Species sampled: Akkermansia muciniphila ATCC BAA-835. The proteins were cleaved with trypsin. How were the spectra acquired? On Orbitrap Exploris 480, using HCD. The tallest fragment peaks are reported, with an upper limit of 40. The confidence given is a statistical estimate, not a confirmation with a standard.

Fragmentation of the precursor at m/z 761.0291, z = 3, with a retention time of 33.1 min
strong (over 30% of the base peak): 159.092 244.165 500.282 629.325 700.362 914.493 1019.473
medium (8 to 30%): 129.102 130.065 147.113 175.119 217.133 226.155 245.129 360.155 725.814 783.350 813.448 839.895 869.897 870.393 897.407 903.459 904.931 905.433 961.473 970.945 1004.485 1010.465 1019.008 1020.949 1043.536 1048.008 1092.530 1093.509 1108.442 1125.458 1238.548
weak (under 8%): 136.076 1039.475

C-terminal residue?
R = arginine.

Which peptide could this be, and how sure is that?
WSSDGREGYSIETLAEPLDR - secure, 99%

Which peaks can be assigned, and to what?
136.076: Y immonium, 159.092: W immonium, 175.119: y1, 500.282: y4, 629.325: y5, 700.362: y6, 725.814: b13-H2O++, 813.448: y7, 903.459: y16++, 914.493: y8, 1004.485: y18++, 1043.536: y9, 1048.008: y19++, 1108.442: b10-NH3, 1125.458: b10, 1238.548: b11